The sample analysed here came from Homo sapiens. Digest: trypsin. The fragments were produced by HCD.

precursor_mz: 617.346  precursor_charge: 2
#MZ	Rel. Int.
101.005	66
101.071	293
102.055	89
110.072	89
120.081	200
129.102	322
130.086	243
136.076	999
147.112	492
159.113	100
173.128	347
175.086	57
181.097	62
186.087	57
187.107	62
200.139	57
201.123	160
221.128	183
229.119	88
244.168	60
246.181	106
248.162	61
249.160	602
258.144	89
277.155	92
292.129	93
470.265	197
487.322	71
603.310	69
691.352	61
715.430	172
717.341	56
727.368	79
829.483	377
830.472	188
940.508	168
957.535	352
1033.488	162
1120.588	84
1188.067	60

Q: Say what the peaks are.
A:
* 147.112 = y1 +K
* 246.181 = y2 +V
* 487.322 = y4 +QL
* 715.430 = y6 +VE
* 829.483 = y7 +N
* 957.535 = y8 +Q
* 1120.588 = y9 +Y
* 277.155 = b2 +IY
* 129.102 = y1-H2O
* 130.086 = y1-NH3
* 940.508 = y8-NH3
* 470.265 = y8-H2O^2
* 249.160 = a2
* 201.123 = internal VE-CO
* 229.119 = internal VE
* 292.129 = internal YQ
* 101.071 = Q immonium
* 102.055 = E immonium
* 136.076 = Y immonium

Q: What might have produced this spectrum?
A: IYQNVEQLVK
Certainty: very high, 99%
Next best: none close

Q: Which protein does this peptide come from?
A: Mineralocorticoid receptor (NR3C2, P08235), residues 133 to 142.

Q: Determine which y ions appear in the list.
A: y1, y2, y4, y6, y7, y8 and y9.

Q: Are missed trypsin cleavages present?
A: No site was missed.

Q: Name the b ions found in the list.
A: b2.